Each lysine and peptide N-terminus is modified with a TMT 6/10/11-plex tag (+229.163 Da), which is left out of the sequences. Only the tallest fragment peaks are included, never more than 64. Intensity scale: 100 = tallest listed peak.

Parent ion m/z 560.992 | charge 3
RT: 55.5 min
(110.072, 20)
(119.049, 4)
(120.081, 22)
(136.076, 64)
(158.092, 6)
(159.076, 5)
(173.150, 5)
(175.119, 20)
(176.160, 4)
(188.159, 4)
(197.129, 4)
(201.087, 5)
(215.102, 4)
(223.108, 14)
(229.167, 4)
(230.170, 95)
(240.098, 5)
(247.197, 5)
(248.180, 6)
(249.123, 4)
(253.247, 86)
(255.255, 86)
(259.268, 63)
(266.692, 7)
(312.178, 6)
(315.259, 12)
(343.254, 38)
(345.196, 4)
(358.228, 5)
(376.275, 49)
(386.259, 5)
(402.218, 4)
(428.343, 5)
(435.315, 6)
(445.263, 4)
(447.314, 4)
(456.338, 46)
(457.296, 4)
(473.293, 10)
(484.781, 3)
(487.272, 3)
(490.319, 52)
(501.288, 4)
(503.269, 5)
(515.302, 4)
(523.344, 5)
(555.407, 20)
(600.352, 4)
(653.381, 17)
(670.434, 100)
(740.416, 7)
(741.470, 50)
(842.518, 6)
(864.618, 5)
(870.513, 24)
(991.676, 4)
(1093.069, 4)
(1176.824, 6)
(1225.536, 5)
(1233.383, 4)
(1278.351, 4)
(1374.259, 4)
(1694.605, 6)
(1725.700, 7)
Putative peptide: LIVDAEASYNK (secure)
Modified residues: only the fixed ones; Molecular formula: C70[13C]8H127N15[15N]2O23; Bond coverage: 10 of 10; From protein: NADH dehydrogenase [ubiquinone] 1 beta subcomplex subunit 9 (KIW84_050111, A0A9D5A8Y8); Residues the ladder does not order: none
Annotated peaks: 670.434 (b4); 230.170 (intact tag); 136.076 (immonium Y); 490.319 (y2); 741.470 (b5); 376.275 (y1); 456.338 (b2); 343.254 (b1); 870.513 (b6); 555.407 (b3); 653.381 (y3); 315.259 (a1); 473.293 (y2-NH3); 740.416 (y4); 842.518 (a6); 428.343 (a2); 201.087 (internal AE); 159.076 (internal AS); 215.102 (internal VD)

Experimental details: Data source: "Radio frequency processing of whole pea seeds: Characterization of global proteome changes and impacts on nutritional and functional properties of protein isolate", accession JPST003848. Biological source: Lathyrus oleraceus subsp. oleraceus. Experimental condition: material: seed protein isolate. Proteins were cut into peptides with trypsin. Recorded on Q Exactive.